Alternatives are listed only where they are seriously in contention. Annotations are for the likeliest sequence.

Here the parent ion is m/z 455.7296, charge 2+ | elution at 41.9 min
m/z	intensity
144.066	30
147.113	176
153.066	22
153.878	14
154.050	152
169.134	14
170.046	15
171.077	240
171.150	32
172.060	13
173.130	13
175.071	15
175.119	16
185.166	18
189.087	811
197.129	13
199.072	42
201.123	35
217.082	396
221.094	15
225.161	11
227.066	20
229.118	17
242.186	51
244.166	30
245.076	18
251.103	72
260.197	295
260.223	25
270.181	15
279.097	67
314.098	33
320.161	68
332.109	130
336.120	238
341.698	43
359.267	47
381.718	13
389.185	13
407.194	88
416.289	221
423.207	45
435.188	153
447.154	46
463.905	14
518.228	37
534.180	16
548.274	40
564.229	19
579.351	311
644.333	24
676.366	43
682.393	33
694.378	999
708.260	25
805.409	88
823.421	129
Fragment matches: 147.113 [y1 +K] | 260.197 [y2 +L] | 359.267 [y3 +V] | 416.289 [y4 +G] | 579.351 [y5 +Y] | 694.378 [y6 +D] | 823.421 [y7 +E] | 217.082 [b2 +SE] | 332.109 [b3 +D] | 242.186 [y2-H2O] | 676.366 [y6-H2O] | 805.409 [y7-H2O] | 199.072 [b2-H2O] | 314.098 [b3-H2O] | 534.180 [b5-H2O] | 189.087 [a2] | 221.094 [YG internal] | 227.066 [ED-H2O internal] | 245.076 [ED internal] | 251.103 [DY-CO internal] | 270.181 [GVL internal] | 279.097 [DY internal] | 320.161 [YGV internal] | 336.120 [DYG internal] | 435.188 [DYGV internal]
Interpretation: SEDYGVLK
Reliability: 0.99
Share of listed intensity explained: 79%
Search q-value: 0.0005
Protein match: Peroxiredoxin-2 (PRDX2, P32119)
Species: Homo sapiens
Order taken from the database: none

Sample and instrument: Taxonomy: Homo sapiens. Recorded for this sample: strain: HEK293T; material: cells (anti-FLAG pull-down from lysate); treatment: bait PAIP1-FLAG canonical (full-length). Protein digestion was performed with trypsin. Mass spectrometer: Q Exactive HF. Fragmentation method: HCD.